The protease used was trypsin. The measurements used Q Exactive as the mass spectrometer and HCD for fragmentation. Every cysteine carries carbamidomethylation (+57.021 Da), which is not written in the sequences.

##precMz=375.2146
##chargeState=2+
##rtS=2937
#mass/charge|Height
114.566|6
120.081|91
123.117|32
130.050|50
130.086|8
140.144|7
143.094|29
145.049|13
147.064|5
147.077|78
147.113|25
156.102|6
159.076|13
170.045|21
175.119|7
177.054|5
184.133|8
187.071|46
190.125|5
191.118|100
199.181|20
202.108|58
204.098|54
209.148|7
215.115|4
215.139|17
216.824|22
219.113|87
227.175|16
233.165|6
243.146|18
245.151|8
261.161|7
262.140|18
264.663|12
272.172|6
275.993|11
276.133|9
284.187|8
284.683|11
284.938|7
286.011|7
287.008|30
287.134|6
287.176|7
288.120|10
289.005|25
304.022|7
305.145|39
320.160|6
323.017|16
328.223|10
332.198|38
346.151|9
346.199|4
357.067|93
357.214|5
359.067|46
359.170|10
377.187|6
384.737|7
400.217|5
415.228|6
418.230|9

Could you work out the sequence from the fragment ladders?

The neutral mass of the precursor (m/z 375.2146, 2+) is 748.415 Da.

y ions: C-terminus first, starting mass water plus a proton (19.018):
y1 147.077: +128.059 = Q
y2 204.098: +57.021 = G
y3 305.145: +101.047 = T
y4 418.230: +113.085 = L/I
Intact peptide (MH+) less the final y ion: 331.19 = a gap, left open

From the N-terminus, the b series, with one proton (1.007) as its origin:
b2 219.113: +218.106 = possibly A + F
b3 332.198: +113.085 = L/I

Sequence with mass gaps: (218.106 Da)LLTGQ. L = Leu or Ile.

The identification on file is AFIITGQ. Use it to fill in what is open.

- AF: calculated 218.106, observed 218.106
The peptide's calculated mass is 748.412 Da.

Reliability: 95%
What each peak is:
ion	m/z
immonium F	120.081
y_1-NH3	130.050
y_1	147.077
int(TG)	159.076
y_2-NH3	187.071
a_2	191.118
int(II-CO)	199.181
y_2	204.098
int(IT)	215.139
b_2	219.113
int(II)	227.175
int(FI-CO)	233.165
int(FI)	261.161
y_3-H2O	287.134
y_3-NH3	288.120
y_3	305.145
int(IIT)	328.223
b_3	332.198
y_4-H2O	400.217
y_4	418.230